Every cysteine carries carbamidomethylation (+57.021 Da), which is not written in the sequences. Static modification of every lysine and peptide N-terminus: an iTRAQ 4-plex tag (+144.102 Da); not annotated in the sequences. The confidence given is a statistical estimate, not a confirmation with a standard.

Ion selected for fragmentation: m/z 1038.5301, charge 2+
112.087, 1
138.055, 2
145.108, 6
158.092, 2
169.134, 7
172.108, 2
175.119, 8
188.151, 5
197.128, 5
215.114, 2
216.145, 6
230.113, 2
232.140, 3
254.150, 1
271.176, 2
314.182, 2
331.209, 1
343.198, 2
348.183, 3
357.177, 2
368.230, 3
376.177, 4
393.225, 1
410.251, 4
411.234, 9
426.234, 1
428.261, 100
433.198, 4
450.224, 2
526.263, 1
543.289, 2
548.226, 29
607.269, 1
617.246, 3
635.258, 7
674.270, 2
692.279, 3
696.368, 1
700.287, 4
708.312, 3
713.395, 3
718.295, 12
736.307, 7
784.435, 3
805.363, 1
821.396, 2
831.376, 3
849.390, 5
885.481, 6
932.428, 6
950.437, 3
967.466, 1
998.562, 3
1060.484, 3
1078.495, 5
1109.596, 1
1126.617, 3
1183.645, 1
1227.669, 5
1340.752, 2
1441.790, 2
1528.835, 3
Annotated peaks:
175.119 y1
232.140 y2
331.209 y3
428.261 y4
543.289 y5
713.395 y7
784.435 y8
885.481 y9
998.562 y10
1126.617 y11
1227.669 y12
1340.752 y13
1441.790 y14
1528.835 y15
216.145 b1
376.177 b2
433.198 b3
548.226 b4
635.258 b5
736.307 b6
849.390 b7
950.437 b8
1078.495 b9
158.092 y1-NH3
215.114 y2-NH3
314.182 y3-NH3
410.251 y4-H2O
411.234 y4-NH3
526.263 y5-NH3
696.368 y7-NH3
1109.596 y11-NH3
617.246 b5-H2O
718.295 b6-H2O
831.376 b7-H2O
932.428 b8-H2O
1060.484 b9-H2O
188.151 a1
348.183 a2
708.312 a6
821.396 a7
169.134 internal PV-CO
197.128 internal PV
230.113 internal TQ
254.150 internal PVG
343.198 internal LTQ
357.177 internal AGLD
112.087 imm(R-NH3)
145.108 intact tag
Likeliest peptide: ACGDSTLTQITAGLDPVGR [99%]
PTMs: only the fixed ones; Calculated monoisotopic mass: 2075.0439 Da; Precursor error: +0.8 ppm; Matched intensity: 92%; Cleavages seen: 17 of 18; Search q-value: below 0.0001; Protein match: Guanine nucleotide-binding protein G(I)/G(S)/G(T) subunit beta-2 (Gnb2, P62880); Organism: Mus musculus; Measured neutral mass: 2075.046 Da; Order not fixed by the main ion series: G13-L14

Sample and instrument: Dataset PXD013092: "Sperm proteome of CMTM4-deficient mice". Sample origin: Mus musculus. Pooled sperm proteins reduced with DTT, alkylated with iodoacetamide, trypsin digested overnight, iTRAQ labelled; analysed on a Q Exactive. Conditions of this sample: material: sperm; itraq mix: Cmtm4 knockout and wild type. For digestion, trypsin was used. Mass spectrometer used: Q Exactive.